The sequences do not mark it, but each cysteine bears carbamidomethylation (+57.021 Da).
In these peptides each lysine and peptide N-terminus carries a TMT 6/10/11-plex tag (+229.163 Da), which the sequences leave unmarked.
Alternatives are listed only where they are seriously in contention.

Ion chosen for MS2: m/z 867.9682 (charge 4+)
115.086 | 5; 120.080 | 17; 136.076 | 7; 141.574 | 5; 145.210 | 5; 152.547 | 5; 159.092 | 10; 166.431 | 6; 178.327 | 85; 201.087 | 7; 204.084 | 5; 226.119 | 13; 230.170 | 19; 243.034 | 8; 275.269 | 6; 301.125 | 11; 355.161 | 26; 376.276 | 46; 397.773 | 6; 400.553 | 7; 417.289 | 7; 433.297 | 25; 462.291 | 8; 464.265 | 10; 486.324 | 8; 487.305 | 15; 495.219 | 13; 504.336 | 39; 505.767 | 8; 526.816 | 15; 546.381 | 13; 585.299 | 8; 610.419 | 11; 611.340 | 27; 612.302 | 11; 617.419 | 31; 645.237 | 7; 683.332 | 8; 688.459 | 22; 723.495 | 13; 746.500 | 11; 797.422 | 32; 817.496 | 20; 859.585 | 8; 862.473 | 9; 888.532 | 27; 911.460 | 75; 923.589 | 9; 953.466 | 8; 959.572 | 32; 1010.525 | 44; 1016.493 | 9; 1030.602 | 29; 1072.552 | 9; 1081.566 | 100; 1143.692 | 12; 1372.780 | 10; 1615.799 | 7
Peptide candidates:
#1 SFFWNVAPGAESAVASFVTQLAAAEALQK, 0.99
PTMs: only the fixed ones
Elemental formula: C155[13C]8H248N36[15N]2O45
Calculated monoisotopic mass: 3467.8495 Da
Precursor error: -1.7 ppm
Organism: Homo sapiens
Precursor neutral mass: 3467.844 Da
Matched peaks: {"y1 +K": 376.28, "y2 +Q": 504.34, "y3 +L": 617.42, "y4 +A": 688.46, "y5 +E": 817.50, "y6 +A": 888.53, "y7 +A": 959.57, "y8 +A": 1030.60, "y9 +L": 1143.69, "y11 +TQ": 1372.78, "b2 +SF": 464.27, "b3 +F": 611.34, "b4 +W": 797.42, "b5 +N": 911.46, "b6 +V": 1010.53, "b7 +A": 1081.57, "y2-H2O": 486.32, "y2-NH3": 487.31, "internal-AE": 201.09, "internal-APG": 226.12, "internal-PGAE": 355.16, "F immonium": 120.08, "W immonium": 159.09, "tag ion": 230.17}

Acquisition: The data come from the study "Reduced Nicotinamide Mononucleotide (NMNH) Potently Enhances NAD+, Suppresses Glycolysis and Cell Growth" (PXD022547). Sample species: Homo sapiens. Sample conditions: material: cultured cells. Proteins were proteolysed with trypsin. Peptides were fragmented with HCD and the spectra were recorded on Orbitrap Fusion Lumos.